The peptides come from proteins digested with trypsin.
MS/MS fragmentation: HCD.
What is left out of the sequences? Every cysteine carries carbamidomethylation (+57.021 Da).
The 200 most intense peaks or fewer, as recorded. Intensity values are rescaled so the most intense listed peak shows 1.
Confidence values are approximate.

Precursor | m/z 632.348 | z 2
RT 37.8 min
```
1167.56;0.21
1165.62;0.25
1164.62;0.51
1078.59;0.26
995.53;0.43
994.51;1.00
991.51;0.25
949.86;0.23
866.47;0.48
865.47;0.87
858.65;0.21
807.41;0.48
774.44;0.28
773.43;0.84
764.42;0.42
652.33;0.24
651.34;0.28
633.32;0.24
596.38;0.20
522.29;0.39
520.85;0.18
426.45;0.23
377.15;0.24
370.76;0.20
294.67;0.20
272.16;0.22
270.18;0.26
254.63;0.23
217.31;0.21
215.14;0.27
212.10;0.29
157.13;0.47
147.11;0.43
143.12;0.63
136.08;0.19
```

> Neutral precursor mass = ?
With 1.00728 as the proton mass, (m/z − 1.00728) × 2 = 1262.681 Da.

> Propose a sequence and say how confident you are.
VGIETLEEFVK
Assignment confidence: 99%

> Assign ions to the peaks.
[(994.51, "y8"), (865.47, "y7"), (1164.62, "y10"), (866.47, "y7 13C"), (147.11, "y1"), (764.42, "y6"), (522.29, "y4"), (651.34, "y5"), (270.18, "b3"), (1165.62, "y10 13C")]

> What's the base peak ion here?
The peak at m/z 994.51 comes from y8, that is, the last 8 residues (ETLEEFVK), charge 1+.

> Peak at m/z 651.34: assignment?
m/z 651.34 is due to y5, that is, the last 5 residues (EEFVK), charge 1+.

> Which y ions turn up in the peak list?
y1, y4, y5, y6, y7, y8 and y10.

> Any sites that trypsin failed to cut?
The peptide contains none.